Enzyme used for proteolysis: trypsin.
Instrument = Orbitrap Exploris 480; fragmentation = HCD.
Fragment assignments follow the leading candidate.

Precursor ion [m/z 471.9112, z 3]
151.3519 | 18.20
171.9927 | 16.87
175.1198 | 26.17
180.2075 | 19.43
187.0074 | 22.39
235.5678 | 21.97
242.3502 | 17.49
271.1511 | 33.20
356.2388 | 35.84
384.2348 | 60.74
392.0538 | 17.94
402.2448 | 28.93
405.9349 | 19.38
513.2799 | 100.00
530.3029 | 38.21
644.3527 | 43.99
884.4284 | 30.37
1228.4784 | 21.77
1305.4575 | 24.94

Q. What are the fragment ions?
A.
y1	175.1198
y3	402.2448
y4	530.3029
y5	644.3527
b2	271.1511
b3	384.2348
b4	513.2799
b7	884.4284
a3	356.2388

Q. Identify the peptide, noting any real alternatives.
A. RNLEQENQNLR 99%

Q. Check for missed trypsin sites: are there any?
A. The chain stayed uncut after R1, which makes 1.

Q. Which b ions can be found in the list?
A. b2, b3, b4 and b7.